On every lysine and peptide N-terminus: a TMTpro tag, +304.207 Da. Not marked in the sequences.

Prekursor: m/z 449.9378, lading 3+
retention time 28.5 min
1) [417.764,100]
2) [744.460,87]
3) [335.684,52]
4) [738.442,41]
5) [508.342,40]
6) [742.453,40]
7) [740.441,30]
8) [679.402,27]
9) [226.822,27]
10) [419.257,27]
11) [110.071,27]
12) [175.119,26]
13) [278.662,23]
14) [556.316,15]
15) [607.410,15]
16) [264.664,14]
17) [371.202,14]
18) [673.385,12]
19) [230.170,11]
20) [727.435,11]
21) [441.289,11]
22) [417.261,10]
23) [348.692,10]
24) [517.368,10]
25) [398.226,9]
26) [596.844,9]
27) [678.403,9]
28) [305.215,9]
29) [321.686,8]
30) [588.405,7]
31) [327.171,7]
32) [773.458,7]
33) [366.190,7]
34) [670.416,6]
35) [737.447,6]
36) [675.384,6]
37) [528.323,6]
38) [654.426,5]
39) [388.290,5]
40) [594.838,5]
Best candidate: NHNAVGK
ID confidence: 0.95
Modifications: only the fixed ones; Calculated monoisotopic mass: 1346.7916 Da; Precursor error: -0.0 ppm; Explained intensity: 33%; Bonds covered: 5 of 6; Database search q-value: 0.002; Neutral mass: 1346.792 Da; Stretches of unproven order: G6-K7
Peaks accounted for: b3++ at 335.684, y2+ at 508.342, y4+++ at 226.822, b1+ at 419.257, imm H at 110.071, b2++ at 278.662, b2+ at 556.316, y3+ at 607.410, b4++ at 371.202, whole tag at 305.215, b3-NH3++ at 327.171, a2+ at 528.323

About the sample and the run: The enzyme used for digestion was trypsin. Instrument for these spectra: Orbitrap Fusion Lumos.